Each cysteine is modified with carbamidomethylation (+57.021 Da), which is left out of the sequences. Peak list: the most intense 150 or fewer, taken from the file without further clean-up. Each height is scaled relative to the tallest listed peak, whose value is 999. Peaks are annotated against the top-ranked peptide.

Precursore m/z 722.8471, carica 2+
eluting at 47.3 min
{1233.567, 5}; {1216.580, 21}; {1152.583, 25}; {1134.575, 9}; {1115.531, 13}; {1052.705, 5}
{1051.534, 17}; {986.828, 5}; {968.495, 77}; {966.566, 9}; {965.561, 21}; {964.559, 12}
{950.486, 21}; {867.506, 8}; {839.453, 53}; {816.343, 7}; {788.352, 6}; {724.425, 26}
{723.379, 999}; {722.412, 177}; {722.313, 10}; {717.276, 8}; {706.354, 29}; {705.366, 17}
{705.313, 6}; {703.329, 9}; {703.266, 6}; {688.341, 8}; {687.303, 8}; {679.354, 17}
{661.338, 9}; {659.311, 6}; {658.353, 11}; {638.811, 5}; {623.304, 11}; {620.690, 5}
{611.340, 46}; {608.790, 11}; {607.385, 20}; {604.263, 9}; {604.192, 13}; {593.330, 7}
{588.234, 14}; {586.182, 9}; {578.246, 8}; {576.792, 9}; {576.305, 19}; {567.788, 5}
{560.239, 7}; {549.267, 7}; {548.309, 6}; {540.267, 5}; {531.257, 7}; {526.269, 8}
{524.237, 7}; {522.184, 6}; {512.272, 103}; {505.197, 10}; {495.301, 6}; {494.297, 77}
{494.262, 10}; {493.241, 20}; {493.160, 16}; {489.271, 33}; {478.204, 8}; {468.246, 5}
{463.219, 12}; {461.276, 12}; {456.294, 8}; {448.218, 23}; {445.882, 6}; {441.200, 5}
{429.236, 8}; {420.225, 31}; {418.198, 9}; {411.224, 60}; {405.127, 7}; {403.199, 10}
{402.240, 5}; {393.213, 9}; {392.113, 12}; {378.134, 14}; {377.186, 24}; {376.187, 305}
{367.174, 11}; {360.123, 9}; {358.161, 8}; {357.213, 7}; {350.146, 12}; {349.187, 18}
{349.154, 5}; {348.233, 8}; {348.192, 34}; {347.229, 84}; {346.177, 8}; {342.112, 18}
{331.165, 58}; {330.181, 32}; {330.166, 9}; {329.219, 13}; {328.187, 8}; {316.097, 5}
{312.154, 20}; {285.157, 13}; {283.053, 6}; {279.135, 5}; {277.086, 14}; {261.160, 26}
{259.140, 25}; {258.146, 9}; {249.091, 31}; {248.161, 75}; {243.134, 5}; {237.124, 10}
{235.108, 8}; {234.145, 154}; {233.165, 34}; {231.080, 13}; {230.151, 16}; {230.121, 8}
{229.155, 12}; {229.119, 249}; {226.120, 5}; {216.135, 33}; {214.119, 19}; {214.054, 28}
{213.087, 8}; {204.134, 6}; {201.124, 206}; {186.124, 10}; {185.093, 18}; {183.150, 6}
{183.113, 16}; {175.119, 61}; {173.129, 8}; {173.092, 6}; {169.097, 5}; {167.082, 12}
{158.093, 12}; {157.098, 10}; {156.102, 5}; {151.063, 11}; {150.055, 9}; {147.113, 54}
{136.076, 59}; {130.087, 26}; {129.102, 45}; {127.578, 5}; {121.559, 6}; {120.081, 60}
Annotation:
129.102: y1-H2O+
130.087: y1-NH3+
136.076: imm(Y)
147.113: y1+
201.124: a2+
229.119: b2+
230.121: b2+ iso1
230.151: y2-H2O+
248.161: y2+
312.154: b3-H2O+
328.187: internal-DLV
330.166: b3+
358.161: internal-EDL
360.123: internal-ETM[Oxidation]-H2O
378.134: internal-ETM[Oxidation]
392.113: internal-M[Oxidation]ED
393.213: y3-H2O+
411.224: y3+
420.225: y7++
429.236: internal-DLVT
493.160: internal-TM[Oxidation]ED
494.262: y4-H2O+
505.197: internal-M[Oxidation]EDL
512.272: y4+
549.267: y9-H2O++
576.792: y10-CH4SO++
588.234: b5-H2O+
593.330: y5-H2O+
608.790: y10++
611.340: y5+
703.266: b6-H2O+
816.343: b7-H2O+
839.453: y7+
950.486: y8-H2O+
968.495: y8+
1051.534: y9-CH4SO+
1115.531: y9+
1152.583: y10-CH4SO+
1216.580: y10+
Best match: VETM[Oxidation]EDLVTYTK
Match confidence: secure
PTMs: oxidation on M4
Elemental formula: C62H101N13O24S
Error: -0.5 ppm
Intensity explained: 31%
Bonds covered: 9 of 11
Source protein: Vinculin (VCL, P18206)
Precursor neutral mass: 1443.680 Da

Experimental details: Biological source: Homo sapiens. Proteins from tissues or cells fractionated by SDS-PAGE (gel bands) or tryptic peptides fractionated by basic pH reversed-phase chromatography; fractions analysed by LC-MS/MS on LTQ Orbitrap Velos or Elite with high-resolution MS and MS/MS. Sample details: clinical group: histologically normal; time: fetal; material: liver; extract: basic reversed-phase peptide fractionation; method: basic reversed-phase fractionation, LTQ Orbitrap Elite; fraction: 14. Which fragmentation method? HCD.